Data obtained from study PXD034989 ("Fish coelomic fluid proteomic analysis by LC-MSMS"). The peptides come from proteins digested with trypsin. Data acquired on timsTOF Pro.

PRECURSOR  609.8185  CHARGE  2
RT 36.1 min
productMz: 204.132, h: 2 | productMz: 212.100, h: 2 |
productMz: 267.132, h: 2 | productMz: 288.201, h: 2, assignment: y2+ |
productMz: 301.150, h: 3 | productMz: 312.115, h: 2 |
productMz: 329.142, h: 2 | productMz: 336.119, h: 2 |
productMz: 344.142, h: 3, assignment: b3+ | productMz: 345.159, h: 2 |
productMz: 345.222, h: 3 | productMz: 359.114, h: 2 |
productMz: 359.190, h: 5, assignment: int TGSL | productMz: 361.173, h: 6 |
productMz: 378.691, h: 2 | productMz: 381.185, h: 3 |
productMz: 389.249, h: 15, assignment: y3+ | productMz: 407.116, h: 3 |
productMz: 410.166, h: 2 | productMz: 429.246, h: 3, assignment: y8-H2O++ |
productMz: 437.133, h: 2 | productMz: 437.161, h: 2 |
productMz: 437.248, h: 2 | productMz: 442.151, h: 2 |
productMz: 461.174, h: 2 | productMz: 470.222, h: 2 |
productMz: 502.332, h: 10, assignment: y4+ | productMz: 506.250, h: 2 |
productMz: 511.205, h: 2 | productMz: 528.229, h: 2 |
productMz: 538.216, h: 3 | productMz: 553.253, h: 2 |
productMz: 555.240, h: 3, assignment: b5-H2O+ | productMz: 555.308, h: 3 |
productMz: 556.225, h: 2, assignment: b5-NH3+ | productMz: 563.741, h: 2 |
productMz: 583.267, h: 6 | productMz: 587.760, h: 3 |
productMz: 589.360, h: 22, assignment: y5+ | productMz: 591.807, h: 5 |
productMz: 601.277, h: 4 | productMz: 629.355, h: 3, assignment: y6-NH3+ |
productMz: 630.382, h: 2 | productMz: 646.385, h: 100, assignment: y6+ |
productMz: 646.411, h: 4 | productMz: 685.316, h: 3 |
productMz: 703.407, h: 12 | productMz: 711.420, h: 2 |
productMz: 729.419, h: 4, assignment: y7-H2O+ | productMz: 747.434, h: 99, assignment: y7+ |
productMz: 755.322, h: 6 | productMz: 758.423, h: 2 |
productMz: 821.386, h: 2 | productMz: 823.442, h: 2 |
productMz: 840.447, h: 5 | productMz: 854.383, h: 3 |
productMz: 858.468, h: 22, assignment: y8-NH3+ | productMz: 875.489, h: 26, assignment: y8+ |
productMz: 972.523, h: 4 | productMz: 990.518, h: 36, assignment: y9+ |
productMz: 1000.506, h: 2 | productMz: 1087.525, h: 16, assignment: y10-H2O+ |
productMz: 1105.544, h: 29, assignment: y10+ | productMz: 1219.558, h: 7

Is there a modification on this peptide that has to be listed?
No.

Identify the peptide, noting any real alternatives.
{"LDDQTGSLTIR": "confident"}

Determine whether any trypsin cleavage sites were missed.
No missed cleavages.

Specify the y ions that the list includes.
y2, y3, y4, y5, y6, y7, y8, y9 and y10.

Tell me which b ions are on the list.
b3.

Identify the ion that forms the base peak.
m/z 646.385: y6+, the last 6 residues (GSLTIR), charge 1+.